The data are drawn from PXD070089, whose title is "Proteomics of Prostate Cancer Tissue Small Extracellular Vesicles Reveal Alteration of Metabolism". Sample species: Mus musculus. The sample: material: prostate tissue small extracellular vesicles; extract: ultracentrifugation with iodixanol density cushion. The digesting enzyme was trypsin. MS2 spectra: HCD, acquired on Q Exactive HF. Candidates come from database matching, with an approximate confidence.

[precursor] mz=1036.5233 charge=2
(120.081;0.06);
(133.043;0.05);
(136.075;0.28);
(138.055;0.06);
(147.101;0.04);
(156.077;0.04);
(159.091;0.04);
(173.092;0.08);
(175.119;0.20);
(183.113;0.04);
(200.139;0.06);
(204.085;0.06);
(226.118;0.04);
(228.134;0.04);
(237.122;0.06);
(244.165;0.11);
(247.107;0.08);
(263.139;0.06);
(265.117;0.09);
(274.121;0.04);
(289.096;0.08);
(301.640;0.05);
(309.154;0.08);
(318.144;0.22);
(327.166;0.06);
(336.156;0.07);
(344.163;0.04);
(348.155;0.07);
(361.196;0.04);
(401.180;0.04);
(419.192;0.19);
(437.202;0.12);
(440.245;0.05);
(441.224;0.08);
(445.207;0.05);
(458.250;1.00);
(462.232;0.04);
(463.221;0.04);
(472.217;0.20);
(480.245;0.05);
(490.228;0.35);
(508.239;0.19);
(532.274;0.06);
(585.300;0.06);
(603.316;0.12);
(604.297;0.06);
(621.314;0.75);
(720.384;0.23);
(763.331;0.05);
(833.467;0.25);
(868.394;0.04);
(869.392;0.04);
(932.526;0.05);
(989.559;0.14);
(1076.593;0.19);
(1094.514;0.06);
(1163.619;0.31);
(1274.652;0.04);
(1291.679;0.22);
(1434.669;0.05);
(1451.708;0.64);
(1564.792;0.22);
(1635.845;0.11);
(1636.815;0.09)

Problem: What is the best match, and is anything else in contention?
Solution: ATYTAIC[+57.0215]QSSGVIVYPWR [near certain, 99%]

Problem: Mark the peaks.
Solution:
  133.043 Imm-C(cam)
  136.075 Imm-Y
  159.091 Imm-W
  173.092 b2
  175.119 y1
  237.122 internal TY-CO
  247.107 internal TY-H2O
  263.139 internal VY
  265.117 internal TY
  274.121 internal IC[+57.0215]
  289.096 internal C[+57.0215]Q
  318.144 b3-H2O
  336.156 b3
  361.196 y2
  419.192 b4-H2O
  437.202 b4
  441.224 y3-NH3
  458.250 y3
  480.245 a5
  490.228 b5-H2O
  508.239 b5
  603.316 b6-H2O
  621.314 b6
  720.384 y5
  833.467 y6
  932.526 y7
  989.559 y8
  1076.593 y9
  1163.619 y10
  1274.652 y11-NH3
  1291.679 y11
  1451.708 b14
  1564.792 y13
  1635.845 y14

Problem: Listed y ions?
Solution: y1, y2, y3, y5, y6, y7, y8, y9, y10, y11, y13 and y14.

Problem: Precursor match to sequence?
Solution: Error +6.0 ppm vs. calculated m/z 1036.5171.

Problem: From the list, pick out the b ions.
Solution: b2, b3, b4, b5, b6 and b14.